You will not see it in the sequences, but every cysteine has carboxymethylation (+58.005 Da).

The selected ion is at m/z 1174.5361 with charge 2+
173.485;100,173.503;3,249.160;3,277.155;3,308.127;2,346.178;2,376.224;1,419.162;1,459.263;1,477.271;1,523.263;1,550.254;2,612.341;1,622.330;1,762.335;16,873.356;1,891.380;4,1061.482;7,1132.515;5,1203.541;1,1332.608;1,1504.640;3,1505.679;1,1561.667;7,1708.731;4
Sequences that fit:
* LYVTYFGGDEAAGLEPDLECK [secure, 99%]
Precursor mass error: +0.4 ppm
Matched intensity: 37%
Bond coverage: 14 of 20
Stretches of unproven order: L1-Y2, G8-D9, G13-L14, P16-D17, L18-E19, C20-K21
Peaks accounted for: 249.160: a2 | 277.155: b2 | 308.127: y2 | 376.224: b3 | 419.162: y3-H2O | 459.263: b4-H2O | 477.271: b4 | 550.254: y4 | 622.330: b5-H2O | 762.335: y6 | 873.356: y7-H2O | 891.380: y7 | 1061.482: y9 | 1132.515: y10 | 1203.541: y11 | 1332.608: y12 | 1504.640: y14 | 1561.667: y15 | 1708.731: y16

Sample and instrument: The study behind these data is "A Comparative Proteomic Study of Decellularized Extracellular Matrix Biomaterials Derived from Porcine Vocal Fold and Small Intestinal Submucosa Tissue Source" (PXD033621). The material is from Sus scrofa. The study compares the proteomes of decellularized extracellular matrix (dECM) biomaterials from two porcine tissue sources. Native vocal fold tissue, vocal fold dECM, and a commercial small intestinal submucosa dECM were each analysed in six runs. Recorded for this sample: material: vocal fold; treatment: decellularized. The protein sample was treated with trypsin for digestion. The data come from Orbitrap Fusion.